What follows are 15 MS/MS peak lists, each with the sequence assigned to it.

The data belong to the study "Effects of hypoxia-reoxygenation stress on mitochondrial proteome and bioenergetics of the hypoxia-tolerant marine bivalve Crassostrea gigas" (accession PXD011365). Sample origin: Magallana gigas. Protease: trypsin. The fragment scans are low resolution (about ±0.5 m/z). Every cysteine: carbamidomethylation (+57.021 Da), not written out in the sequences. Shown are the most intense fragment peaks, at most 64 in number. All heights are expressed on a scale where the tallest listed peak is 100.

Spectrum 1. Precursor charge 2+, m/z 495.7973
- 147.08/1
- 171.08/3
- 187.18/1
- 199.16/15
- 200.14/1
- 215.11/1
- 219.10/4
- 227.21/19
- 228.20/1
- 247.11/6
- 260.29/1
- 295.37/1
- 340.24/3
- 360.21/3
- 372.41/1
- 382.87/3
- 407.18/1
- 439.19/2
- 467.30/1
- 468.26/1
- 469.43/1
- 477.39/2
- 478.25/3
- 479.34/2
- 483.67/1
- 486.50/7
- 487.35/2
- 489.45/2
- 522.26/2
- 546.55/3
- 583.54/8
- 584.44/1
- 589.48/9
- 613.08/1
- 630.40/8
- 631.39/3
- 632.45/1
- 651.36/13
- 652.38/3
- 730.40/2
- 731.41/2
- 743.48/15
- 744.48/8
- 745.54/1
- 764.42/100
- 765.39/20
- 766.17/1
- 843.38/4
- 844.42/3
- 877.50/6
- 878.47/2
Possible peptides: {"ILIEDFIK": 0.99}
Chemical formula: C48H79N9O13
Error: +0.3 ppm
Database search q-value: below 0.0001
Fragment annotation:
m/z 522.26: y4
m/z 651.36: y5
m/z 764.42: y6
m/z 382.87: y6++
m/z 877.50: y7
m/z 227.21: b2
m/z 340.24: b3
m/z 199.16: a2
m/z 652.38: y5 isotope
m/z 765.39: y6 isotope
m/z 878.47: y7 isotope

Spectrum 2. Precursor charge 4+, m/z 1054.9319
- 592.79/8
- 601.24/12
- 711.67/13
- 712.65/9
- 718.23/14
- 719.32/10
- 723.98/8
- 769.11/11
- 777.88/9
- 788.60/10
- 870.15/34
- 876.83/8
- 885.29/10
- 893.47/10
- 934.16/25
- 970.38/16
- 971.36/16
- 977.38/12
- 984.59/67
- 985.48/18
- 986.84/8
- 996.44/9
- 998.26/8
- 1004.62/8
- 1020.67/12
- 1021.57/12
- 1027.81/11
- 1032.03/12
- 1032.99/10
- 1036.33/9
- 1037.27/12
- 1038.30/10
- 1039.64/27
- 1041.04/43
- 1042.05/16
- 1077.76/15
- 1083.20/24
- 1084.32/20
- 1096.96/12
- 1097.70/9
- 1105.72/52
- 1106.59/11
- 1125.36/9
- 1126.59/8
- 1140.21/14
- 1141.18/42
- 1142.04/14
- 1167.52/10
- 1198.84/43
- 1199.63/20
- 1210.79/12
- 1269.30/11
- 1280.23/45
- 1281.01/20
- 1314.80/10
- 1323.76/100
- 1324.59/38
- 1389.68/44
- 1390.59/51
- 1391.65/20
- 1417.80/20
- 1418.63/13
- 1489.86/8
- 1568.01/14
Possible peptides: {"EHESEENDIGENGMSYDAELTQYENAEDMARPEEER": 0.90}
Chemical formula: C170H254N48O74S2
Error: -1.1 ppm
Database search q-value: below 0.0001
Fragment annotation:
m/z 870.15: y14++
m/z 984.59: y16++
m/z 1041.04: y17++
m/z 1105.72: y18++
m/z 1141.18: y19++
m/z 1198.84: y20++
m/z 1280.23: y21++
m/z 1323.76: y22++
m/z 1417.80: y24++
m/z 1568.01: y27++
m/z 1140.21: b10
m/z 1269.30: b11
m/z 1004.62: b18++
m/z 1125.36: b20++
m/z 1083.20: b9 or y28+++

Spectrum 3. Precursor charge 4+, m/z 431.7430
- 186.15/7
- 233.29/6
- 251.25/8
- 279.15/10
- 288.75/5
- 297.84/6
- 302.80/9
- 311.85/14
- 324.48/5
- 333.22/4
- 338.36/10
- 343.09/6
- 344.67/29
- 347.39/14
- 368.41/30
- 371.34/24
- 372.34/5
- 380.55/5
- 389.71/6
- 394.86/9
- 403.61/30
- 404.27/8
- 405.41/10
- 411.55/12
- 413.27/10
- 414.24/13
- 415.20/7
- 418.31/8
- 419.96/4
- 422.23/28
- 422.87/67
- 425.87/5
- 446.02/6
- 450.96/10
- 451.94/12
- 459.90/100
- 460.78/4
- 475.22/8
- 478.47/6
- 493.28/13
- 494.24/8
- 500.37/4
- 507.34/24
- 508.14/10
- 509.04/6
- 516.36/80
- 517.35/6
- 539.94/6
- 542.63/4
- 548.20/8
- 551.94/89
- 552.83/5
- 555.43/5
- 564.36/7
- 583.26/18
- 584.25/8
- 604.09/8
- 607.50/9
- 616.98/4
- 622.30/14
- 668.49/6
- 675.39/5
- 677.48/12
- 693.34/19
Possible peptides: {"EHLIEAIIHAPEPVR": 0.99}
Chemical formula: C78H126N22O22
Error: +0.7 ppm
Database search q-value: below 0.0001
Fragment annotation:
m/z 371.34: y3
m/z 500.37: y4
m/z 459.90: y8++
m/z 516.36: y9++
m/z 551.94: y10++
m/z 368.41: y10+++
m/z 411.55: y11+++
m/z 493.28: b4
m/z 622.30: b5
m/z 311.85: b5++
m/z 693.34: b6
m/z 347.39: b6++
m/z 564.36: b10++
m/z 677.48: b12++
m/z 475.22: b4-H2O
m/z 675.39: b6-H2O
m/z 403.61: b7++ or y7++
m/z 372.34: y3 isotope

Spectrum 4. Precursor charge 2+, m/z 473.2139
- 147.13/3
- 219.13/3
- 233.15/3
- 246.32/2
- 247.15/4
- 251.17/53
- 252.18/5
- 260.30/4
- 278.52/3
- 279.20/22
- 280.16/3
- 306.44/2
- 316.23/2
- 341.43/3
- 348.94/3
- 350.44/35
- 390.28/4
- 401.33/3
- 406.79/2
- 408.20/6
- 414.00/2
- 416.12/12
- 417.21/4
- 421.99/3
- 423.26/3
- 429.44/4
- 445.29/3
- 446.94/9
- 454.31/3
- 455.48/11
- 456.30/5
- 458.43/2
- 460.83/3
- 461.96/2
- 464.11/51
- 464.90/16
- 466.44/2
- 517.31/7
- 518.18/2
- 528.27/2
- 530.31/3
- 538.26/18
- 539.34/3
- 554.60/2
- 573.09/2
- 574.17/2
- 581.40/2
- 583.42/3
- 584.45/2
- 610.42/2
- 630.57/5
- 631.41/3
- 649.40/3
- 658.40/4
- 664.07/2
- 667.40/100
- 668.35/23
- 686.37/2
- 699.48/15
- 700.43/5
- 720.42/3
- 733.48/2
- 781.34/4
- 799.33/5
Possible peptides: {"DYEDYIK": 0.99}
Chemical formula: C43H60N8O16
Error: +0.5 ppm
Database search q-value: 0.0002
Fragment annotation:
m/z 147.13: y1
m/z 260.30: y2
m/z 423.26: y3
m/z 538.26: y4
m/z 667.40: y5
m/z 416.12: y6++
m/z 279.20: b2
m/z 408.20: b3
m/z 686.37: b5
m/z 799.33: b6
m/z 649.40: y5-H2O
m/z 781.34: b6-H2O
m/z 251.17: a2
m/z 464.11: p-H2O++
m/z 539.34: y4 isotope
m/z 668.35: y5 isotope

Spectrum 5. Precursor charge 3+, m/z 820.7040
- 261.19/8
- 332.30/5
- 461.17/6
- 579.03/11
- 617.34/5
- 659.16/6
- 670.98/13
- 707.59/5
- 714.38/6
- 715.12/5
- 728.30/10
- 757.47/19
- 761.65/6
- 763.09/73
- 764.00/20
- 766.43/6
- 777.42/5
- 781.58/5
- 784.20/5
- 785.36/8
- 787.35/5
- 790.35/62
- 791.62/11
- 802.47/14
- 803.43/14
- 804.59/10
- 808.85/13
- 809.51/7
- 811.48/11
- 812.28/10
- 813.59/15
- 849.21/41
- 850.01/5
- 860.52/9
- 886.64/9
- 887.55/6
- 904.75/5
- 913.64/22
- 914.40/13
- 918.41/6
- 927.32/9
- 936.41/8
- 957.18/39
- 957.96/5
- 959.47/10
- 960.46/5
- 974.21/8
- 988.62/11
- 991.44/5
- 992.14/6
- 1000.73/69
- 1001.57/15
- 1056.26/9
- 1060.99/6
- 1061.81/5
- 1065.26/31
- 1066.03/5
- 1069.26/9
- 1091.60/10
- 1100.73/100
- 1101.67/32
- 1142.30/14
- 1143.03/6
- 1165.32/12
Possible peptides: {"MEAESSEATPSPSPAKPQTEEEK": 0.99}
Chemical formula: C101H162N26O43S
Error: -4.4 ppm
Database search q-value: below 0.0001
Fragment annotation:
m/z 763.09: y6
m/z 670.98: y12++
m/z 714.38: y13++
m/z 813.59: y15++
m/z 957.18: y18++
m/z 1000.73: y19++
m/z 1065.26: y20++
m/z 1100.73: y21++
m/z 1165.32: y22++
m/z 461.17: b4
m/z 791.62: b16-H2O++
m/z 849.21: b17++ or y16++
m/z 913.64: y17++ or b18++

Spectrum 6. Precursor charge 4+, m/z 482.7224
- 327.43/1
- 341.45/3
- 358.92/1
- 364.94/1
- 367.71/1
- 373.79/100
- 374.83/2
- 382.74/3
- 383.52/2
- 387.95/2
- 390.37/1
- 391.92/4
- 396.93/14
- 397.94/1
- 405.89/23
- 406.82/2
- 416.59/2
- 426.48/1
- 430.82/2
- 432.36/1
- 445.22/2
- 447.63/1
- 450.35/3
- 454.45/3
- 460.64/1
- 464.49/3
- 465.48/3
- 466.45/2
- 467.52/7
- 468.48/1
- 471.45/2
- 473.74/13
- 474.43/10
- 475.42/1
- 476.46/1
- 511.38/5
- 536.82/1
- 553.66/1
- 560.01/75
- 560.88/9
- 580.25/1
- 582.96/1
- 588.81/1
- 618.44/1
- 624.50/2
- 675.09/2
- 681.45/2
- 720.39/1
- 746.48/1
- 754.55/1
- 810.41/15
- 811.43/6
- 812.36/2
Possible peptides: {"YREMTEPGGEKAESSEK": 0.99}
Chemical formula: C79H126N22O32S
Error: -1.3 ppm
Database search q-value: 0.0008
Fragment annotation:
m/z 560.01: y11++
m/z 373.79: y11+++
m/z 624.50: y12++
m/z 810.41: b6
m/z 405.89: b6++
m/z 396.93: b6-H2O++
m/z 473.74: b8-H2O++ or y9-H2O++
m/z 811.43: b6 isotope

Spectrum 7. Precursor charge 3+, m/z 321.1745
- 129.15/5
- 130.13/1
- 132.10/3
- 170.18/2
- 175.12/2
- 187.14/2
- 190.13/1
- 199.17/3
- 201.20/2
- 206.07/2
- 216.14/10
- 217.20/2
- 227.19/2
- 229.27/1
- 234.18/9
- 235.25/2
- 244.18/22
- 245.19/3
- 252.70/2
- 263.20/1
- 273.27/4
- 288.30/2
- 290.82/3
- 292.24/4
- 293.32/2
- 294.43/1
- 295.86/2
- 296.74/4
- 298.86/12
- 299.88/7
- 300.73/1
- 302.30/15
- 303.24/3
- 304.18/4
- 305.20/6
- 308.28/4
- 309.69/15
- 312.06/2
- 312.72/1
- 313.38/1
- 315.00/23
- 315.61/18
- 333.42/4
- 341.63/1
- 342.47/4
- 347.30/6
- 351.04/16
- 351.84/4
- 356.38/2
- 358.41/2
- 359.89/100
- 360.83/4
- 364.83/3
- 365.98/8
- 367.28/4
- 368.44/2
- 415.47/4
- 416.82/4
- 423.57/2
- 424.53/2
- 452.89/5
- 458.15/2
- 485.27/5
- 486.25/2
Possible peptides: {"GWKDQLSK": 0.95}
Chemical formula: C43H68N12O13
Error: -1.3 ppm
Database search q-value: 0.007
Fragment annotation:
m/z 234.18: y2
m/z 347.30: y3
m/z 359.89: y6++
m/z 302.30: y7+++
m/z 216.14: a2 or y2-H2O
m/z 244.18: b2 or b4++
m/z 315.61: p-H2O+++

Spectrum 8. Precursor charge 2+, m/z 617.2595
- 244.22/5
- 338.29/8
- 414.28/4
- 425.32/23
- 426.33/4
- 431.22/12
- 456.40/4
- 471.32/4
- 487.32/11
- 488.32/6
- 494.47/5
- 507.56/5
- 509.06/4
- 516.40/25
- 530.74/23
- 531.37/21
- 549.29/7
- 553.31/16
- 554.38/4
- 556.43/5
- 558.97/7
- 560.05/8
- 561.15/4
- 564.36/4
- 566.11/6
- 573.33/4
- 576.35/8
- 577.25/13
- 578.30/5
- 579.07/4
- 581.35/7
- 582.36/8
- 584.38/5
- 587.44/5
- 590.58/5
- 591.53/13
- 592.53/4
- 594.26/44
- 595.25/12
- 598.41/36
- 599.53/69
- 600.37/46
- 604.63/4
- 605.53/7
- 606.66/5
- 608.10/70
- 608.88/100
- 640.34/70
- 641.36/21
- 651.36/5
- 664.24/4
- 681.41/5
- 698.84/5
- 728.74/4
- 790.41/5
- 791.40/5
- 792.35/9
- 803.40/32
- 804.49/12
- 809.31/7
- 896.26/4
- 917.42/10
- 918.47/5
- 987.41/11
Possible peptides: {"DSNNYSQSYR": 0.99}
Chemical formula: C50H72N16O21
Error: -1.1 ppm
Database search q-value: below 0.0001
Fragment annotation:
m/z 338.29: y2
m/z 425.32: y3
m/z 553.31: y4
m/z 640.34: y5
m/z 803.40: y6
m/z 917.42: y7
m/z 516.40: y8++
m/z 560.05: y9++
m/z 431.22: b4
m/z 594.26: b5
m/z 681.41: b6
m/z 809.31: b7
m/z 414.28: b4-NH3
m/z 577.25: b5-NH3
m/z 664.24: b6-NH3
m/z 791.40: b7-H2O
m/z 792.35: b7-NH3
m/z 608.10: p-H2O++
m/z 426.33: y3 isotope
m/z 554.38: y4 isotope
m/z 578.30: b5-NH3 isotope
m/z 595.25: b5 isotope
m/z 641.36: y5 isotope
m/z 804.49: y6 isotope
m/z 918.47: y7 isotope

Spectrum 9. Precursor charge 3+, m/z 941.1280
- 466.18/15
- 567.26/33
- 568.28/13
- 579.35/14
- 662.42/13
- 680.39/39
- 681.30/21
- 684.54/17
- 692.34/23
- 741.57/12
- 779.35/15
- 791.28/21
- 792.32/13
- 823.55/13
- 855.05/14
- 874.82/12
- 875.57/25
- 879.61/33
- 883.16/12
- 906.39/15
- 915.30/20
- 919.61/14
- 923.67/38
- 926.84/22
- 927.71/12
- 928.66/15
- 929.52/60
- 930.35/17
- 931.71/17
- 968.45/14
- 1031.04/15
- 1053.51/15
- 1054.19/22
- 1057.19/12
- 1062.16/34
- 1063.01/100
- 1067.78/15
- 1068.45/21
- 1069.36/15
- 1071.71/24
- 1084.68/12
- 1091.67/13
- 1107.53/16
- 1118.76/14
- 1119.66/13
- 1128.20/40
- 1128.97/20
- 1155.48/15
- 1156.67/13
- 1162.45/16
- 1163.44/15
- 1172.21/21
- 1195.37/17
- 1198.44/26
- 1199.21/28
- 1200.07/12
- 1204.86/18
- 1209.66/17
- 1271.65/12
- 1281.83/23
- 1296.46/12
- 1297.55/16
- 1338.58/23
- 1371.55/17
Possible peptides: {"QDFTYNEAVEVAITCLSTVLSADFK": 0.90}
Chemical formula: C125H193N29O43S
Error: +3.3 ppm
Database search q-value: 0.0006
Fragment annotation:
m/z 567.26: y5
m/z 680.39: y6
m/z 779.35: y7
m/z 926.84: y17++
m/z 1068.45: b9
m/z 1296.46: b11
m/z 684.54: b12++
m/z 791.28: b14++
m/z 1071.71: b19++
m/z 1128.20: b20++
m/z 662.42: y6-H2O or y12-H2O++
m/z 568.28: y5 isotope
m/z 681.30: y6 isotope
m/z 1069.36: b9 isotope

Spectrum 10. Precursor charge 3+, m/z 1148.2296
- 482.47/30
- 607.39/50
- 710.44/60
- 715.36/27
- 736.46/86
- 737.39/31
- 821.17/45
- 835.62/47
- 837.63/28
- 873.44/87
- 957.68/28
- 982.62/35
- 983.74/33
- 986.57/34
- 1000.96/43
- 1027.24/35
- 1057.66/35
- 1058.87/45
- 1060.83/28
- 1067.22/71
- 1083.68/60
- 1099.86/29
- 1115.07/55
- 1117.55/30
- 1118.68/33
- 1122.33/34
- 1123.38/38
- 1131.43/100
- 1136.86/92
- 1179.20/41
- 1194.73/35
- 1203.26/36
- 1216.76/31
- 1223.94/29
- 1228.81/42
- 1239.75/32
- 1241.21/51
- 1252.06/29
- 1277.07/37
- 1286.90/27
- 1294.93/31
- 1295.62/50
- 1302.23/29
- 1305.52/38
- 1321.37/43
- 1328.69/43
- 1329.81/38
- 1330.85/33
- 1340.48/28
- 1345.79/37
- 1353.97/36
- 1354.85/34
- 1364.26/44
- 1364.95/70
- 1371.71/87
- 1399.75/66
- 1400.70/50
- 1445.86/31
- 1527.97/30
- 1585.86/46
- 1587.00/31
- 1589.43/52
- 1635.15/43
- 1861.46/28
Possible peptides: {"INPFDQSANEVLDTLDSAIDNSTFVESFVVR": 0.90}
Chemical formula: C151H232N38O54
Error: +2.7 ppm
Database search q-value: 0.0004
Fragment annotation:
m/z 607.39: y5
m/z 736.46: y6
m/z 835.62: y7
m/z 982.62: y8
m/z 1083.68: y9
m/z 1399.75: y12
m/z 1000.96: y18++
m/z 1228.81: y22++
m/z 1321.37: y24++
m/z 1364.95: y25++
m/z 715.36: b6
m/z 873.44: b8
m/z 1328.69: b12
m/z 1635.15: b30++
m/z 1295.62: b24-H2O++
m/z 737.39: y6 isotope
m/z 1329.81: b12 isotope
m/z 1400.70: y12 isotope

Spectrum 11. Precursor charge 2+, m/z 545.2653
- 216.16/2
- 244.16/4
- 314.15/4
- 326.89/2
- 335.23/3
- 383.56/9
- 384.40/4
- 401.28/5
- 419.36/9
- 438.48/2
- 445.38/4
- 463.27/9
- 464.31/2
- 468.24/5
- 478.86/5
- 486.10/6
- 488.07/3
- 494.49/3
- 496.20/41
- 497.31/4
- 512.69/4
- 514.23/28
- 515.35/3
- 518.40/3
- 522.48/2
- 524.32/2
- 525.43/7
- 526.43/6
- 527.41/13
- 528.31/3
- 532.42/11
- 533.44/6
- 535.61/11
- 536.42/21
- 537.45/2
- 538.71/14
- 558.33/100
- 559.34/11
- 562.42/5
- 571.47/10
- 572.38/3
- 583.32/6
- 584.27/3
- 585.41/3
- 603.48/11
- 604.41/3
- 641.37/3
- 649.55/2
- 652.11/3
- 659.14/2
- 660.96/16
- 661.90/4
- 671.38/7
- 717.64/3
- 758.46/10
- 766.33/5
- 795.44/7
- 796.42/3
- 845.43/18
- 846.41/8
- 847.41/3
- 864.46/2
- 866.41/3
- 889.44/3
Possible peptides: {"EAMSIPQDAK": 0.90}
Chemical formula: C45H76N12O17S
Error: -1.1 ppm
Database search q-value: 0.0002
Fragment annotation:
m/z 558.33: y5
m/z 671.38: y6
m/z 758.46: y7
m/z 889.44: y8
m/z 419.36: b4
m/z 532.42: b5
m/z 314.15: b3-H2O
m/z 401.28: b4-H2O
m/z 514.23: b5-H2O
m/z 536.42: p-H2O++
m/z 515.35: b5-H2O isotope
m/z 559.34: y5 isotope

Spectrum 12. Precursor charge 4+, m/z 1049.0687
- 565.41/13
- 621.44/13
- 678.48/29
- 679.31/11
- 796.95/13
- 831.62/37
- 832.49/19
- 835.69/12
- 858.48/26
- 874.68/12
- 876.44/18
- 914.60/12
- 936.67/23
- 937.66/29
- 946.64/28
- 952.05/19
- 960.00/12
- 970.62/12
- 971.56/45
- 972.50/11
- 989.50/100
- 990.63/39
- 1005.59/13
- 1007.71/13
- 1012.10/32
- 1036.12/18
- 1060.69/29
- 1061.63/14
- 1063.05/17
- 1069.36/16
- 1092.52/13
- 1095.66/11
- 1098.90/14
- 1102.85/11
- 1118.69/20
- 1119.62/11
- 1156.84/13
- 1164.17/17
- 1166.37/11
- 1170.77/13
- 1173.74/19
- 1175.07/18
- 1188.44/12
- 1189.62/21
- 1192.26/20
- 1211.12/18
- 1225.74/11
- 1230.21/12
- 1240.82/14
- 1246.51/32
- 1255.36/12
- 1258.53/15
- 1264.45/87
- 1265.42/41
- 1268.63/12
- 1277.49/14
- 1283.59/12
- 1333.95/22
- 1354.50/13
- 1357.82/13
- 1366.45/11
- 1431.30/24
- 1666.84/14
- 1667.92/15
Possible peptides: {"LSLYTALGGIPPEQLLPVMLDVGTNNEALLNDPLYIGLR": 0.90}
Chemical formula: C191H310N46O57S
Error: -0.9 ppm
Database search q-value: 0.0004
Fragment annotation:
m/z 621.44: y5
m/z 831.62: y7
m/z 946.64: y8
m/z 1060.69: y9
m/z 1173.74: y10
m/z 1357.82: y12
m/z 1166.37: y21++
m/z 1264.45: y23++
m/z 876.44: b9
m/z 1354.50: b26++
m/z 1255.36: y23-H2O++
m/z 971.56: b10-H2O
m/z 1102.85: b21-H2O++
m/z 832.49: y7 isotope
m/z 972.50: b10-H2O isotope
m/z 1061.63: y9 isotope

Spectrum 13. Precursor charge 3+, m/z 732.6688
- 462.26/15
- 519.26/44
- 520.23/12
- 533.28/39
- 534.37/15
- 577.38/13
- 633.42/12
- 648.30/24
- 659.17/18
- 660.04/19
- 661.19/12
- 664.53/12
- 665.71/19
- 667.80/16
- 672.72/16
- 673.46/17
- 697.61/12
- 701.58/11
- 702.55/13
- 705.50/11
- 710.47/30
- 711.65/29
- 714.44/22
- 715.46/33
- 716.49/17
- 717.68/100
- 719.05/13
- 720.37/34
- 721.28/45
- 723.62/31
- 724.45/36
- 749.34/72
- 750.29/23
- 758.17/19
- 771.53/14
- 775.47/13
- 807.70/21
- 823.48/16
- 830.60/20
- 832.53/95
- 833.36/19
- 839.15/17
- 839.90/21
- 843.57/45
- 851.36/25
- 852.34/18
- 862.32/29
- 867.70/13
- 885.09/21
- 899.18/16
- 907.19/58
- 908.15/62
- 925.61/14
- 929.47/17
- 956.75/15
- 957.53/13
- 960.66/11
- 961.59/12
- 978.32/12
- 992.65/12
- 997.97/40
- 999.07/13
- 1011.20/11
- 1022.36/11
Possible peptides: {"AKFWPDWNECITEGWTR": 0.99}
Chemical formula: C101H138N26O28S
Error: -2.2 ppm
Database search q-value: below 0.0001
Fragment annotation:
m/z 462.26: y3
m/z 519.26: y4
m/z 648.30: y5
m/z 749.34: y6
m/z 1022.36: y8
m/z 633.42: y10++
m/z 832.53: y13++
m/z 925.61: y14++
m/z 533.28: b4
m/z 667.80: b10++
m/z 724.45: b11++
m/z 715.46: b11-H2O++
m/z 520.23: y4 isotope
m/z 534.37: b4 isotope
m/z 750.29: y6 isotope

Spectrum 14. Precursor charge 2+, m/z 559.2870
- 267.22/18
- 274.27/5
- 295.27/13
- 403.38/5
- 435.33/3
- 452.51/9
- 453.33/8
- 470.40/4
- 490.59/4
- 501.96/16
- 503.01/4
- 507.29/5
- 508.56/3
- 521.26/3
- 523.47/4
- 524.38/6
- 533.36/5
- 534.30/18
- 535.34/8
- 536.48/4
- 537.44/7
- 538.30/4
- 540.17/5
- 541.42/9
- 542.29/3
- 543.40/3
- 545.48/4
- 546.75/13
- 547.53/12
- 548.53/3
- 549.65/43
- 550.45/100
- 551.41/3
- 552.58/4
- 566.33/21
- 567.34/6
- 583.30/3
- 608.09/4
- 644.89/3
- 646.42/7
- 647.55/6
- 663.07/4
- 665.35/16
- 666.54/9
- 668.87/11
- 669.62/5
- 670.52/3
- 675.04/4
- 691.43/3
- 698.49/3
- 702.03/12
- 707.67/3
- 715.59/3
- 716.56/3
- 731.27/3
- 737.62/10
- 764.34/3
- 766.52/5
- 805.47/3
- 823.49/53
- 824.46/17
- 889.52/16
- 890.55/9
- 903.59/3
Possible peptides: {"FFGTVYEVR": 0.99}
Chemical formula: C54H76N12O14
Error: -0.8 ppm
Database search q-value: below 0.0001
Fragment annotation:
m/z 274.27: y2
m/z 403.38: y3
m/z 566.33: y4
m/z 665.35: y5
m/z 766.52: y6
m/z 823.49: y7
m/z 295.27: b2
m/z 805.47: y7-H2O
m/z 435.33: b4-H2O
m/z 534.30: b5-H2O
m/z 267.22: a2
m/z 550.45: p-H2O++
m/z 535.34: b5-H2O isotope
m/z 567.34: y4 isotope
m/z 824.46: y7 isotope

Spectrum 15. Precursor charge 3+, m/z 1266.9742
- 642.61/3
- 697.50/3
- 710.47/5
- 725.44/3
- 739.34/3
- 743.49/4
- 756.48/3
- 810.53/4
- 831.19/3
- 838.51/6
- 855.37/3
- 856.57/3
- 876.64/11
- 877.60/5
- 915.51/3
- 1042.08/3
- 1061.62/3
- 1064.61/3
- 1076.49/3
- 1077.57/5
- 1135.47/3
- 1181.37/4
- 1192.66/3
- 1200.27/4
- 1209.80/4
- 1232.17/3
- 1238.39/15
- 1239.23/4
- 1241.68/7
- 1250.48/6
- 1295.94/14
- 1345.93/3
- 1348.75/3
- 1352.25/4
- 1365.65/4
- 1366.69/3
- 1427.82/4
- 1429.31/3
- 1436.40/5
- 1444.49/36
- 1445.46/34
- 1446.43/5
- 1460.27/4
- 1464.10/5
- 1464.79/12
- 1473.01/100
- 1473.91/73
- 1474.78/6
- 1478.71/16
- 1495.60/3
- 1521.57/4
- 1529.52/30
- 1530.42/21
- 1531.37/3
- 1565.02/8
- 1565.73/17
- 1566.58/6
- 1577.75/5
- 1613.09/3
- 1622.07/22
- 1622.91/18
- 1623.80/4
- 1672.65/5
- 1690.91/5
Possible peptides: {"LASDAVNALGPSLDDNEQAQELEDILSNPHIGALLR": 0.90}
Chemical formula: C162H264N46O59
Error: -1.7 ppm
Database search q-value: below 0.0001
Fragment annotation:
m/z 642.61: y6
m/z 876.64: y8
m/z 1077.57: y10
m/z 1238.39: y22++
m/z 1295.94: y23++
m/z 1352.25: y24++
m/z 1444.49: y26++
m/z 1473.01: y27++
m/z 1529.52: y28++
m/z 1565.02: y29++
m/z 1622.07: y30++
m/z 855.37: b9
m/z 1209.80: b13
m/z 725.44: b8-NH3
m/z 838.51: b9-NH3
m/z 1192.66: b13-NH3
m/z 877.60: y8 isotope